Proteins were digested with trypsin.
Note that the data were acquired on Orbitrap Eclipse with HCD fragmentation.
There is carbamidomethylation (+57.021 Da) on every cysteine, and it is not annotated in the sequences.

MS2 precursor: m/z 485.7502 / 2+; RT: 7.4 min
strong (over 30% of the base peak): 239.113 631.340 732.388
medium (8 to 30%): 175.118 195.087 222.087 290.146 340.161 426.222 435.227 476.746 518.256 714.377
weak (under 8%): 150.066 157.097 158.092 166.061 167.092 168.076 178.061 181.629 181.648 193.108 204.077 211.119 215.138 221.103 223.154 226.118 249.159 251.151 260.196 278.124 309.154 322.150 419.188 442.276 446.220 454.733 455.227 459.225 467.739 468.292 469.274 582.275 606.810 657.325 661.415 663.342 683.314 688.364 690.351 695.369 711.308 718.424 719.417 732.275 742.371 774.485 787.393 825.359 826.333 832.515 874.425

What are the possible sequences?
THTLVEDR (confidence 99%)

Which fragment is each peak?
158.092 y1-17; 175.118 y1; 211.119 a2; 215.138 int(TL); 221.103 b2-18; 239.113 b2; 290.146 y2; 322.150 b3-18; 340.161 b3; 419.188 y3; 426.222 y7-18^2+; 435.227 y7^2+; 476.746 precursor-18^2+; 518.256 y4; 631.340 y5; 663.342 b6-18; 714.377 y6-18; 732.388 y6

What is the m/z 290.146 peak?
The ion observed at m/z 290.146 is y2. It represents the last 2 residues (DR), charge 1+.

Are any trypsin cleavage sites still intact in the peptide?
Zero missed sites.